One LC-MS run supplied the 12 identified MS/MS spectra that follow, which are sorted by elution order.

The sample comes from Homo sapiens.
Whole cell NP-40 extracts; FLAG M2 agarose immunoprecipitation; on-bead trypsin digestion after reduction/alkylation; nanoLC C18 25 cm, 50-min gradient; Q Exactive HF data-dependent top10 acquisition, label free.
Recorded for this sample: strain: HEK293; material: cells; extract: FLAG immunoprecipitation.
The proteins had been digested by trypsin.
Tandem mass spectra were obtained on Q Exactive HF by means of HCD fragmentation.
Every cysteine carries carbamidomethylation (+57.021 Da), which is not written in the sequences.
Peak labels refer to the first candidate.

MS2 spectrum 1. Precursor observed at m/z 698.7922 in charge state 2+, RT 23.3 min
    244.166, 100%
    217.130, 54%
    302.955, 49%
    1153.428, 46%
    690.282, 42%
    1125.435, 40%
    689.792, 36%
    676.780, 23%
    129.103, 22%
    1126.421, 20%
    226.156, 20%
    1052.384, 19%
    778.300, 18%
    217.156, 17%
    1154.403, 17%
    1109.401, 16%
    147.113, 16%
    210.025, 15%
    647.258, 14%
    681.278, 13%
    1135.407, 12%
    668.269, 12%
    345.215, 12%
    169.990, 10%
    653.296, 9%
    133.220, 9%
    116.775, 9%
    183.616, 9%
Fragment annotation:
244.166 → y(2)
1153.428 → b(9)
690.282 → precursor-NH3²⁺
689.792 → precursor-H2O²⁺
129.103 → y(1)-H2O
226.156 → y(2)-H2O
1052.384 → b(8)
778.300 → b(6)
147.113 → y(1)
647.258 → b(5)
1135.407 → b(9)-H2O
345.215 → y(3)
Rank 1: RSECNMCNTPK (strong, 95%)
Chemical formula: C52H89N19O20S3
Bonds covered: 5 of 10

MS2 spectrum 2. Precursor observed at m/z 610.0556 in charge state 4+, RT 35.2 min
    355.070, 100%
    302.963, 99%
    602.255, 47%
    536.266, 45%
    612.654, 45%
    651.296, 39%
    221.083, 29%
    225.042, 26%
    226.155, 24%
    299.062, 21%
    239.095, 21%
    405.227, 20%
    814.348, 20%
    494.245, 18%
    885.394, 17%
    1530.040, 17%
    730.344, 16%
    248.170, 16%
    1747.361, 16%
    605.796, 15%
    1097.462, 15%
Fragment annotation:
602.255 → b(5)
536.266 → y(4)
612.654 → y(15)³⁺
651.296 → y(5)
226.155 → internal KP
405.227 → y(3)
814.348 → y(6)
494.245 → b(8)²⁺
885.394 → y(7)
730.344 → b(6)
605.796 → precursor-NH3⁴⁺
1097.462 → y(9)
Rank 1: SENRDKKEKPKPDAYDMMVR (strong, 90%)
Chemical formula: C102H169N31O34S2
Bonds covered: 9 of 19

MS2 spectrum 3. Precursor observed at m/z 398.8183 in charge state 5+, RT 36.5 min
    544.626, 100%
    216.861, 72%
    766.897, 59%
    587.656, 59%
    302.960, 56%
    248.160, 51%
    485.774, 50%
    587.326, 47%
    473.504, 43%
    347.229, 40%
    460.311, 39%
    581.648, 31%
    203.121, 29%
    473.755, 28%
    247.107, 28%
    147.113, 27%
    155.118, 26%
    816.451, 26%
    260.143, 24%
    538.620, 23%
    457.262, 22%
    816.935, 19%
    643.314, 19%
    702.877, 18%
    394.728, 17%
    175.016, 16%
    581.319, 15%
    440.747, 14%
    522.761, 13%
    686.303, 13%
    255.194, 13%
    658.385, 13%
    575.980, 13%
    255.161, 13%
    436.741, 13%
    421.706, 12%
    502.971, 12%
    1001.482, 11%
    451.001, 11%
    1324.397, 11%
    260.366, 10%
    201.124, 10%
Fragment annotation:
544.626 → y(15)³⁺
766.897 → y(14)²⁺
248.160 → y(2)
587.326 → b(5)
347.229 → y(3)
460.311 → y(4)
581.648 → b(16)³⁺
203.121 → a(2)
147.113 → y(1)
522.761 → b(9)²⁺
Rank 1: VMKVEDREGPSSSKLVTK (strong, 90%)
Chemical formula: C84H148N24O29S
Bonds covered: 8 of 17

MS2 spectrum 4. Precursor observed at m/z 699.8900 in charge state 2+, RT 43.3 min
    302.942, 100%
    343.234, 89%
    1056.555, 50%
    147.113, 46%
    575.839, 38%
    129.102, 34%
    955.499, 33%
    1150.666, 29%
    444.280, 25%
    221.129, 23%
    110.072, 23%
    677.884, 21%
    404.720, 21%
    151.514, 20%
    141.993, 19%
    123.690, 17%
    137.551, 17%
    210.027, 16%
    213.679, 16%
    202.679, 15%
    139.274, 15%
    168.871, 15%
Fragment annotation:
343.234 → y(3)
1056.555 → b(9)
147.113 → y(1)
575.839 → y(10)²⁺
129.102 → y(1)-H2O
955.499 → b(8)
1150.666 → y(10)
444.280 → y(4)
221.129 → a(2)
Rank 1: FTPERNPITPVK (strong, 90%)
Chemical formula: C64H103N17O18
Bonds covered: 4 of 11

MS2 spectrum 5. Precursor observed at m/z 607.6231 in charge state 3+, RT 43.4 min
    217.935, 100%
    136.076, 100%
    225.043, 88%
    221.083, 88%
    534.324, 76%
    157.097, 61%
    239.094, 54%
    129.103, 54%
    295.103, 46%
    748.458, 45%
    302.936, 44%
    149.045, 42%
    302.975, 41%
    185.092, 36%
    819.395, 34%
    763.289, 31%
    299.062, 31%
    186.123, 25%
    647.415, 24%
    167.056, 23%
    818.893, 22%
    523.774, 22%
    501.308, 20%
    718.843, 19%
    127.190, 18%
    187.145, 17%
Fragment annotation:
136.076 → imm Y
534.324 → y(5)
157.097 → a(2)
129.103 → y(1)-H2O
748.458 → y(7)
185.092 → b(2)
819.395 → y(15)²⁺ isotope
763.289 → b(8)-H2O
647.415 → y(6)
818.893 → y(15)²⁺
Rank 1: SPSDSGYSYETIGKTTK (strong, 90%)
Chemical formula: C78H121N19O31
Bonds covered: 4 of 16

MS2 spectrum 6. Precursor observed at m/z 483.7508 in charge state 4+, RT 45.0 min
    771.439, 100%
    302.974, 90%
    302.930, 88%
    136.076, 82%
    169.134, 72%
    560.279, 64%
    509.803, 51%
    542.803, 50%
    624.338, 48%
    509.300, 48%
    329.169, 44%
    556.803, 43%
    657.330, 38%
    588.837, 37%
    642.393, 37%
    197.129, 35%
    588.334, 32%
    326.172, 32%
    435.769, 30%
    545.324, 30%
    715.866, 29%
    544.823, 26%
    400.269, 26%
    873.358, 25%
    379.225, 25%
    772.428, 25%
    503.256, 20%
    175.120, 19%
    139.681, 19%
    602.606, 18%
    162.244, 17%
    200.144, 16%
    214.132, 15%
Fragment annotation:
136.076 → imm Y
560.279 → y(6)
329.169 → y(7)²⁺
556.803 → b(10)²⁺
657.330 → y(7)
503.256 → y(5)
175.120 → y(1)
Rank 1: SPRLPFRGNSYPGAAEGR (strong, 90%)
Chemical formula: C84H130N28O25
Bonds covered: 5 of 17

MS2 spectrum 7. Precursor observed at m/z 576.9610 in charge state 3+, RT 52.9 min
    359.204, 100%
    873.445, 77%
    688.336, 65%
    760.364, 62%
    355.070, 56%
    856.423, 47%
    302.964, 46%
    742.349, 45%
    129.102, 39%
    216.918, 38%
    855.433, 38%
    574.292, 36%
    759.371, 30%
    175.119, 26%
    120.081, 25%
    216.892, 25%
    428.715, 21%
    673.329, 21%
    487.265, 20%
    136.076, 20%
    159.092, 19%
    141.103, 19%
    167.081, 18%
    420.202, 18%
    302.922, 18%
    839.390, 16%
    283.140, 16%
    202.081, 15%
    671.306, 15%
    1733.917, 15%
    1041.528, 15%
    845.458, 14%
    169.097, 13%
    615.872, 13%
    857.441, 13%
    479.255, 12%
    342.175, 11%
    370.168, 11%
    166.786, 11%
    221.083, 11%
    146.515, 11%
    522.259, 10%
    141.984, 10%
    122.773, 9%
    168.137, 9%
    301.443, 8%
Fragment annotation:
359.204 → y(3)
873.445 → b(8)
688.336 → y(6)
760.364 → b(7)
856.423 → y(8)
742.349 → b(7)-H2O
855.433 → b(8)-H2O
574.292 → y(5)
759.371 → y(7)
175.119 → y(1)
428.715 → y(8)²⁺
673.329 → b(6)
487.265 → y(4)
141.103 → internal PA-CO
420.202 → y(8)-NH3²⁺
839.390 → y(8)-NH3
283.140 → internal PAN
202.081 → internal NS
671.306 → y(6)-NH3
1041.528 → b(10)
169.097 → internal PA
342.175 → y(3)-NH3
Rank 1: (pyro)-QVLPHDSLPANSQPSR (very strong, 99%)
Chemical formula: C74H117N23O25
Bonds covered: 9 of 15

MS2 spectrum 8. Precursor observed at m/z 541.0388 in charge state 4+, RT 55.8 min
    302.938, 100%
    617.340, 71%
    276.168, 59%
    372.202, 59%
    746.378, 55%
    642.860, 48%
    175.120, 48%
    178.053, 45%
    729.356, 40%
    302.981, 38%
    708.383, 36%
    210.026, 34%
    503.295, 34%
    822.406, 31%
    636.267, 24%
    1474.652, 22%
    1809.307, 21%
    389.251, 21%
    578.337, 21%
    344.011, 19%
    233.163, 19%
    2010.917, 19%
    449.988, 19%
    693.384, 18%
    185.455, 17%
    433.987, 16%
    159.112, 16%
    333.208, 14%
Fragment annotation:
617.340 → y(5)
276.168 → y(2)
746.378 → y(6)
642.860 → b(11)²⁺
175.120 → y(1)
729.356 → y(6)-NH3
708.383 → b(12)²⁺
503.295 → y(4)
389.251 → y(3)
578.337 → b(10)²⁺
Rank 1: KLDKLKSEVNEMENNLTR (strong, 90%)
Chemical formula: C90H157N27O32S
Bonds covered: 8 of 17

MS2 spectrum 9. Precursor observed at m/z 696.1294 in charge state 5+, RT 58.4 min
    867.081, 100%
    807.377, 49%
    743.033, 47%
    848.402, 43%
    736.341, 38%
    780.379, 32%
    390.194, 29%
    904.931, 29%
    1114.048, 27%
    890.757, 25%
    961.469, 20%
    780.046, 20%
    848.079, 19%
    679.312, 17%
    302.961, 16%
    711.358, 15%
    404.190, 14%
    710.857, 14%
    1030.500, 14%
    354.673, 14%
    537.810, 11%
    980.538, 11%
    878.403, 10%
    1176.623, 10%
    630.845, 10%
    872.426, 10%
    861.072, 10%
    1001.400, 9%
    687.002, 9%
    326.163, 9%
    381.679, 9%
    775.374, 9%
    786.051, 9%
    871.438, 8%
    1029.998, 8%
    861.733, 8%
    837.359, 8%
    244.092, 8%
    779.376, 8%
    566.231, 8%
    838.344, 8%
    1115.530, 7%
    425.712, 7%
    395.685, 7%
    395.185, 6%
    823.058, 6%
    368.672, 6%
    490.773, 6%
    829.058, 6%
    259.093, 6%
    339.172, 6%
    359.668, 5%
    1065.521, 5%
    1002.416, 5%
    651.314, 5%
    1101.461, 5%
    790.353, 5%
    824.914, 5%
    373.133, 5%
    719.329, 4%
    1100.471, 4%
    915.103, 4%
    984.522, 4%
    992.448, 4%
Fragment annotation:
867.081 → y(24)³⁺
807.377 → b(9)
743.033 → y(20)³⁺
736.341 → b(8)
904.931 → y(16)²⁺
1114.048 → y(20)²⁺
890.757 → y(25)³⁺
961.469 → y(17)²⁺
848.079 → y(23)³⁺
679.312 → b(7)
711.358 → y(13)²⁺ isotope
404.190 → b(9)²⁺
710.857 → y(13)²⁺
1030.500 → y(18)²⁺ isotope
537.810 → y(10)²⁺
878.403 → b(10)
630.845 → y(12)²⁺
687.002 → y(18)³⁺
775.374 → y(14)²⁺
786.051 → y(21)³⁺
1029.998 → y(18)²⁺
244.092 → internal GGE
779.376 → a(9)
566.231 → b(6)
395.185 → b(9)-H2O²⁺
368.672 → b(8)²⁺
829.058 → y(22)³⁺
259.093 → internal EE
359.668 → b(8)-H2O²⁺
1065.521 → y(19)²⁺
790.353 → b(9)-NH3
824.914 → y(15)²⁺
373.133 → internal GGEE
1100.471 → b(22)-NH3²⁺
992.448 → b(12)
Rank 1: AQHGDGLGAAGGEEPAHICVECGEGFVQGAALRR (very strong, 99%)
Chemical formula: C144H226N48O49S2
Bonds covered: 18 of 33

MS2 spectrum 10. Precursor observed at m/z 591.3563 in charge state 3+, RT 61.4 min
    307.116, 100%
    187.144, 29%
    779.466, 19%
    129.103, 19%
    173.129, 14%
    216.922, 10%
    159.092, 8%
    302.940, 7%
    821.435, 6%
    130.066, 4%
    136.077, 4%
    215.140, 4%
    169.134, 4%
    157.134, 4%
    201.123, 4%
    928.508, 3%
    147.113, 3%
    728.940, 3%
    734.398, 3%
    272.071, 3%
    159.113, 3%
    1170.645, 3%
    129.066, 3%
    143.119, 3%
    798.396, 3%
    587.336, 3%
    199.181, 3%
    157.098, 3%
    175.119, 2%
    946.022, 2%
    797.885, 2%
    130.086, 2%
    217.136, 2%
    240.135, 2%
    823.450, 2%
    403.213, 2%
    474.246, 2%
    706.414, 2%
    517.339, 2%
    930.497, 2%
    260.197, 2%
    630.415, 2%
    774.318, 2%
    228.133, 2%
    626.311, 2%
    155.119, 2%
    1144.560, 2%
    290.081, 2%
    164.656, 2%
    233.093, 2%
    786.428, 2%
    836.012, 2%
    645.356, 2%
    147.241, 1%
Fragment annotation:
187.144 → a(2)
779.466 → y(13)²⁺
129.103 → y(1)-H2O
215.140 → b(2)
147.113 → y(1)
728.940 → y(12)²⁺
130.086 → y(1)-NH3
517.339 → y(4)
930.497 → b(8)
260.197 → y(2)
630.415 → y(5)
836.012 → y(14)²⁺
Rank 1: TLTTLREDLVLEKLK (very strong, 99%)
Chemical formula: C79H142N20O25
Bonds covered: 8 of 14

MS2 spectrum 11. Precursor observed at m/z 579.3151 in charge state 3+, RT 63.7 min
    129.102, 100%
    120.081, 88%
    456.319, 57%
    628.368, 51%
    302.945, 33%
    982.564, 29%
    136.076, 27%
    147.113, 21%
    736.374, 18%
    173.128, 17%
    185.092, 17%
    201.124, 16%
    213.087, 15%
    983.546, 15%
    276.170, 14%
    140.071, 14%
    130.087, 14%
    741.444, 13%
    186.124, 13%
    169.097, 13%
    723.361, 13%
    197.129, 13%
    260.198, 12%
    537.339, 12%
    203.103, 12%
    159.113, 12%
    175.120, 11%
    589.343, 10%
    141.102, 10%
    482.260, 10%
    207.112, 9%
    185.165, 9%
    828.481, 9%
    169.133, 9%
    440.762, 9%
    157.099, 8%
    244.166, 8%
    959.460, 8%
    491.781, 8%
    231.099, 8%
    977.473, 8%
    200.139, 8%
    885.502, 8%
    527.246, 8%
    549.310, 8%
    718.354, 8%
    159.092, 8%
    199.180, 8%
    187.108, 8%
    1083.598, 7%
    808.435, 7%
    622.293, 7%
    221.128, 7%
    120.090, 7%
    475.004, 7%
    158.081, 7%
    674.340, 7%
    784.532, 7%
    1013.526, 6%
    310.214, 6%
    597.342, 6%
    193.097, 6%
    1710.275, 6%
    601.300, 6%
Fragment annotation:
129.102 → y(1)-H2O
120.081 → imm F
456.319 → y(4)
628.368 → y(6)
982.564 → y(10)
147.113 → y(1)
736.374 → b(6)-H2O
173.128 → internal SL-CO
201.124 → internal SL
213.087 → b(2)-H2O
276.170 → internal FK
130.087 → y(1)-NH3
741.444 → y(7)
197.129 → internal PV
260.198 → y(2)
203.103 → a(2)
828.481 → y(8)
169.133 → internal PV-CO
491.781 → y(10)²⁺
231.099 → b(2)
977.473 → b(9)-H2O
885.502 → y(9)
527.246 → internal PGSLGD
1083.598 → y(11)
310.214 → internal PVL
597.342 → y(12)-H2O²⁺
Rank 1: ETFFKTPGSLGDPVLK (very strong, 99%)
Chemical formula: C81H126N18O24
Bonds covered: 10 of 15

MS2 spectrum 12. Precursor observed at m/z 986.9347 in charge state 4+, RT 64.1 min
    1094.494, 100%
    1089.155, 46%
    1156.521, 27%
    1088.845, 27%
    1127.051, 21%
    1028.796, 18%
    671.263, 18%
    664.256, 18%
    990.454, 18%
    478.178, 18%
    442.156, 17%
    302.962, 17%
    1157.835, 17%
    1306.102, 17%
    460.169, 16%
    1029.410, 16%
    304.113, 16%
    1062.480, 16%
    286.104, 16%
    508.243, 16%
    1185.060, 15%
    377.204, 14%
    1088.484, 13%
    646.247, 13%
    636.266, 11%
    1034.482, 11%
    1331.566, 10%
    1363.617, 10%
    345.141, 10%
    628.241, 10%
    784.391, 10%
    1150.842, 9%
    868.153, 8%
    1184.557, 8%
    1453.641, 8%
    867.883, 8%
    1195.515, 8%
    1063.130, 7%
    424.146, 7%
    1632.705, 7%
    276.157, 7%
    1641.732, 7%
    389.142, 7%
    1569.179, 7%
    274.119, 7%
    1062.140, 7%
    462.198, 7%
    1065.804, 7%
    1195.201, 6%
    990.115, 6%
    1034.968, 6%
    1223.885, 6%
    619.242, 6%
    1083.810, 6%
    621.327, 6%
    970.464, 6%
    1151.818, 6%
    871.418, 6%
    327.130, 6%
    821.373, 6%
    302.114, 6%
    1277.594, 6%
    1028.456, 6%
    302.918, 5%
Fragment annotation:
1094.494 → y(28)³⁺
1156.521 → y(29)³⁺
1127.051 → y(19)²⁺
1028.796 → y(26)³⁺ isotope
671.263 → internal PTDNQD
664.256 → b(6)
990.454 → y(25)³⁺ isotope
478.178 → b(5)
1306.102 → y(22)²⁺
460.169 → b(5)-H2O
304.113 → internal TSD
1062.480 → y(27)³⁺ isotope
286.104 → internal TSD-H2O
508.243 → y(4)
1185.060 → y(20)²⁺ isotope
377.204 → y(3)
646.247 → b(6)-H2O
636.266 → a(6)
1034.482 → y(17)²⁺
1363.617 → y(23)²⁺
345.141 → b(4)-H2O
784.391 → y(13)²⁺
1184.557 → y(20)²⁺
1632.705 → y(28)-NH3²⁺
276.157 → y(2)
389.142 → internal SDW
274.119 → internal DW-CO
1062.140 → y(27)³⁺
990.115 → y(25)³⁺
621.327 → y(5)
970.464 → y(16)²⁺
302.114 → internal DW
1277.594 → y(21)²⁺
1028.456 → y(26)³⁺
Rank 1: SSTSDWPTDNQDGWDGKQENEERLFGSQEIMTEK (very strong, 99%)
Chemical formula: C165H246N46O65S
Bonds covered: 17 of 33